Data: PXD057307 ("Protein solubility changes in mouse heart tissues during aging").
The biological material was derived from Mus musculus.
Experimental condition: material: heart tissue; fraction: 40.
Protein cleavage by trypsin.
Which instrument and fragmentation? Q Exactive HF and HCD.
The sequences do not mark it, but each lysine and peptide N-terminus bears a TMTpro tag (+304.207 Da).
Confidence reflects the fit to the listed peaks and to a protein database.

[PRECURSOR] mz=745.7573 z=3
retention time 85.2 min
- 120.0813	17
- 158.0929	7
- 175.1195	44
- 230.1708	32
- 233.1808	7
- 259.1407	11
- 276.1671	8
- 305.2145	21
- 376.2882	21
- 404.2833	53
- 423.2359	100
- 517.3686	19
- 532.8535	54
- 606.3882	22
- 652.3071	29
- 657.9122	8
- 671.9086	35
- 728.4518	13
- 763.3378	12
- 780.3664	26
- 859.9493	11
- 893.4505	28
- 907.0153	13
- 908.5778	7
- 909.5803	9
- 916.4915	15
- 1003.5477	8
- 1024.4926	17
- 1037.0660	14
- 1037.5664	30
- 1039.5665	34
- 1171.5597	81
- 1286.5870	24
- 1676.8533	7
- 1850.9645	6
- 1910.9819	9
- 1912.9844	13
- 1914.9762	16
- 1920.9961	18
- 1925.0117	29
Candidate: VIKDFMIQGGDFTR
Confidence: high
Chemical formula: C89[13C]14H165N21[15N]4O27S | Monoisotopic mass: 2234.2379 Da | Error: +5.5 ppm | Matched intensity: 73% | From protein: Peptidyl-prolyl cis-trans isomerase B (Ppib, P24369) | Residues: 96-109 | Taxon: Mus musculus | Measured neutral mass: 2234.250 Da | Stretches of unproven order: G9-D11
Peak identities: immonium F = 120.0813, y(1)-NH3 = 158.0929, y(1) = 175.1195, y(2)-NH3 = 259.1407, y(2) = 276.1671, cleaved tag = 305.2145, a(1) = 376.2882, b(1) = 404.2833, y(3) = 423.2359, b(2) = 517.3686, b(4)++ = 532.8535, b(5)++ = 606.3882, y(6) = 652.3071, b(6)++ = 671.9086, b(7)++ = 728.4518, y(7)-NH3 = 763.3378, y(7) = 780.3664, y(12)++ = 859.9493, y(8) = 893.4505, b(11)++ = 907.0153, y(13)++ = 916.4915, y(9) = 1024.4926, y(10) = 1171.5597, y(11) = 1286.5870